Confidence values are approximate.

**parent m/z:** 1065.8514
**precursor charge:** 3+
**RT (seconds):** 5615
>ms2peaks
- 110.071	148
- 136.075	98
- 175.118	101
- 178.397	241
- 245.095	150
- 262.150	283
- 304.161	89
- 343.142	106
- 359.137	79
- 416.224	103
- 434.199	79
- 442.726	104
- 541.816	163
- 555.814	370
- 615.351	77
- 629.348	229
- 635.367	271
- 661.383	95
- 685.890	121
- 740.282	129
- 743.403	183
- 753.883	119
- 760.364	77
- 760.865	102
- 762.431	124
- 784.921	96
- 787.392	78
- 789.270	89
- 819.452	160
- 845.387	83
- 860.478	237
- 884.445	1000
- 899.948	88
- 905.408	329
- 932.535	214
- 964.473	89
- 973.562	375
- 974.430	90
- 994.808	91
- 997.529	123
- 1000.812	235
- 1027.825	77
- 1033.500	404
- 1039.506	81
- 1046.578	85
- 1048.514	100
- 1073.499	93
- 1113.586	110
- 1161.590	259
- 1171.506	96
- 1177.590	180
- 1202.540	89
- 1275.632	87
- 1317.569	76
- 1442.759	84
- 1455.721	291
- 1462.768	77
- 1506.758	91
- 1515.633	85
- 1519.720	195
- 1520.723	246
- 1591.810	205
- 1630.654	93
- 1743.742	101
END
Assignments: 175.118: y1 +R, 304.161: y2 +E, 787.392: y7, 884.445: y8 +P, 442.726: y8(2+), 997.529: y9 +L, 661.383: b3 +[TMTpro]-ENL, 762.431: b4 +T, 819.452: b5 +G, 932.535: b6 +I, 1046.578: b7 +N, 1462.768: b11, 1591.810: b12 +E, 1506.758: y14-H3PO4, 753.883: y14-H3PO4(2+), 1275.632: y24-H3PO4(2+)
Proposed sequence: [TMTpro]-ENLTGINSTVEEPVS[Phospho]PM[Oxidation]LPPSAVEER
Match confidence: very strong, 99%
Calculated monoisotopic mass: 3194.5379 Da
Precursor error: -1.7 ppm
Bond coverage: 12 of 25
Protein: RE1-silencing transcription factor (REST, Q13127)
Protein positions: 957-982
Observed mass: 3194.532 Da

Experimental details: Taxonomy: Homo sapiens. The sample: extract: phosphopeptide enrichment (Fe-NTA). The protease here was trypsin. Fragment spectra were generated by HCD and measured on Orbitrap Fusion Lumos.